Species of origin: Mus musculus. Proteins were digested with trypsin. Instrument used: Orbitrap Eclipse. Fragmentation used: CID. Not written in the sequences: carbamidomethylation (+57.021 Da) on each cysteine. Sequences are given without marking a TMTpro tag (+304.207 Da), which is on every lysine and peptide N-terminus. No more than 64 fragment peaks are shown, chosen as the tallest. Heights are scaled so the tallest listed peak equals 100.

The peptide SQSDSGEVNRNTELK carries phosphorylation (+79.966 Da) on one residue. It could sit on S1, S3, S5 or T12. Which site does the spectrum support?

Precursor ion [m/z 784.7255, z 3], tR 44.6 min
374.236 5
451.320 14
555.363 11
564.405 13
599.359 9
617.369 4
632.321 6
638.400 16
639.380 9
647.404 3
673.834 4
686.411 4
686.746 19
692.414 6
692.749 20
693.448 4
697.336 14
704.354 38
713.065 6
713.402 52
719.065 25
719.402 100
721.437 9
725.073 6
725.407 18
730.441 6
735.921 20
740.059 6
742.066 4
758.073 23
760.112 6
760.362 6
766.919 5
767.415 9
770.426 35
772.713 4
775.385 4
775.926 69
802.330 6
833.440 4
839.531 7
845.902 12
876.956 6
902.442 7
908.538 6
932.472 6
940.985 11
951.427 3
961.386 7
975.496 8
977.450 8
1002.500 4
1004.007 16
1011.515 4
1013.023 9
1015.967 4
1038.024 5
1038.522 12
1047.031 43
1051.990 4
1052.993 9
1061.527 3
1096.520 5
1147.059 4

Site: S1. Peptide: S[Phospho]QSDSGEVNRNTELK. On the basis of y13++ at 876.956 and y14++ at 940.985, the site that fits is S1, not S3. S1 fits y11++ at 775.926, b4 at 802.330 and y14++ at 940.985; the alternative, S5, fails to. Supporting ion data: y8++ at 639.380, y11++ at 775.926 and y14++ at 940.985. Fit: S1, not T12.

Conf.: 95%
Ions assigned:
| m/z | ion |
|---|---|
| 451.320 | y1 |
| 564.405 | y2 |
| 693.448 | y3 |
| 908.538 | y5 |
| 639.380 | y8++ |
| 775.926 | y11++ |
| 833.440 | y12++ |
| 876.956 | y13++ |
| 940.985 | y14++ |
| 802.330 | b4 |
| 951.427 | b14++ |
| 766.919 | y11-H2O++ |
| 767.415 | y11-NH3++ |
| 932.472 | y14-NH3++ |
| 704.354 | b4-H3PO4 |
| 977.450 | b7-H3PO4 |
| 673.834 | b10-H3PO4++ |
| 845.902 | b13-H3PO4++ |
| 902.442 | b14-H3PO4++ |